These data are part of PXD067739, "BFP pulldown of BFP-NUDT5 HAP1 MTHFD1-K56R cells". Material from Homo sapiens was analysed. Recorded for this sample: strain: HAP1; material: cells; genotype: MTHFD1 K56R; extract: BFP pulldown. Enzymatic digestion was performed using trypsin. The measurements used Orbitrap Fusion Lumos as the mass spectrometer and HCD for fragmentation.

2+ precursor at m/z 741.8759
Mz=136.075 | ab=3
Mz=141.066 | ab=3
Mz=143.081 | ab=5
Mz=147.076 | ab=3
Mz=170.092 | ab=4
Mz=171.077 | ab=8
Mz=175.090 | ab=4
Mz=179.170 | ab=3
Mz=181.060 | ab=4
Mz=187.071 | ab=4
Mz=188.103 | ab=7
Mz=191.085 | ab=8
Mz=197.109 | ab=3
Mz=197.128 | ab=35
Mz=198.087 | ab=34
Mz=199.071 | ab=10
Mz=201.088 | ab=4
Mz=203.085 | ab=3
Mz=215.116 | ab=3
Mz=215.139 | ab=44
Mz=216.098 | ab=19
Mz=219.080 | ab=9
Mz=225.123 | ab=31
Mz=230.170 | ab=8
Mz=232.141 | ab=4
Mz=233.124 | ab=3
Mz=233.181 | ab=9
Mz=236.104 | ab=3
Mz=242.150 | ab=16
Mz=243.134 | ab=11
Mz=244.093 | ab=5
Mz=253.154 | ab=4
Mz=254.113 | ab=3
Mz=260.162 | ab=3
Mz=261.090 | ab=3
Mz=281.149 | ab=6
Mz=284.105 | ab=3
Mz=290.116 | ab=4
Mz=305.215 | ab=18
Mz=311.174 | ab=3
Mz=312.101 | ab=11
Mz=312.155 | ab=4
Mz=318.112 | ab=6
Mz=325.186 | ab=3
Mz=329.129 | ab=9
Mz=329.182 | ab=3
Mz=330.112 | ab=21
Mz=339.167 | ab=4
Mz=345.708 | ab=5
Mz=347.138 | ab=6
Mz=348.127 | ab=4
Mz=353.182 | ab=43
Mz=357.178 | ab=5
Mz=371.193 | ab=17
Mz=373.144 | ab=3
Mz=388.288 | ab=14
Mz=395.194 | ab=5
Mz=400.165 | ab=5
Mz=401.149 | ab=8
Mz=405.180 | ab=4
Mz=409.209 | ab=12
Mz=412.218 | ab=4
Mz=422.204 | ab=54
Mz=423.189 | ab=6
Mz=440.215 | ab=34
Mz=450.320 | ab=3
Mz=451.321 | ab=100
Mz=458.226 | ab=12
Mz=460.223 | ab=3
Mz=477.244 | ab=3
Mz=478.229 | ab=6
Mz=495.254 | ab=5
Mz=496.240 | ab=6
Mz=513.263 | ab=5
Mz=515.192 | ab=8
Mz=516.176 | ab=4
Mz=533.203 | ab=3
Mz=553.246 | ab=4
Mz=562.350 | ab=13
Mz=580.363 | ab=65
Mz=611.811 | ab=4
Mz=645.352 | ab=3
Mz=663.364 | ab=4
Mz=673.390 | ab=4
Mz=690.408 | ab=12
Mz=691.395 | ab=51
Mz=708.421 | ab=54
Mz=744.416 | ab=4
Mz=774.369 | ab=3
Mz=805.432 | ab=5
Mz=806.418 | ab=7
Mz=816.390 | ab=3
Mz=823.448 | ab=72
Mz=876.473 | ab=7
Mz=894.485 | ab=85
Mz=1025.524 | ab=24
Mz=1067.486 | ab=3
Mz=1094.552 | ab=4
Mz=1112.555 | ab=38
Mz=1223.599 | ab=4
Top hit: ELQSMADQEK(+304.21)
Confidence: 0.99
Mods: a TMTpro tag on K10
Molecular formula: C55[13C]7H104N14[15N]2O23S
Calculated monoisotopic mass: 1481.7356 Da
Mass error: +1.1 ppm
Intensity explained: 71%
Cleavages seen: 8 of 9
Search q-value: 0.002
Protein: Pyrroline-5-carboxylate reductase 2 (PYCR2, Q96C36)
Order not shown by the fragments: E1-L2
Annotated peaks: 451.321 -> y1, 580.363 -> y2, 708.421 -> y3, 823.448 -> y4, 894.485 -> y5, 1025.524 -> y6, 513.263 -> y6(2+), 1112.555 -> y7, 243.134 -> b2, 371.193 -> b3, 458.226 -> b4, 562.350 -> y2-H2O, 690.408 -> y3-H2O, 691.395 -> y3-NH3, 805.432 -> y4-H2O, 806.418 -> y4-NH3, 876.473 -> y5-H2O, 1094.552 -> y7-H2O, 1223.599 -> y8-NH3, 611.811 -> y8-H2O(2+), 225.123 -> b2-H2O, 353.182 -> b3-H2O, 440.215 -> b4-H2O, 215.139 -> a2, 175.090 -> internal MA-CO, 187.071 -> internal AD, 188.103 -> internal QS-CO, 191.085 -> internal SM-CO, 198.087 -> internal QS-H2O, 203.085 -> internal MA, 216.098 -> internal QS, 219.080 -> internal SM, 242.150 -> internal LQ, 244.093 -> internal DQ, 290.116 -> internal SMA, 311.174 -> internal LQS-H2O, 318.112 -> internal MAD, 329.129 -> internal QSM-H2O, 329.182 -> internal LQS, 347.138 -> internal QSM, 460.223 -> internal LQSM, 305.215 -> tag ion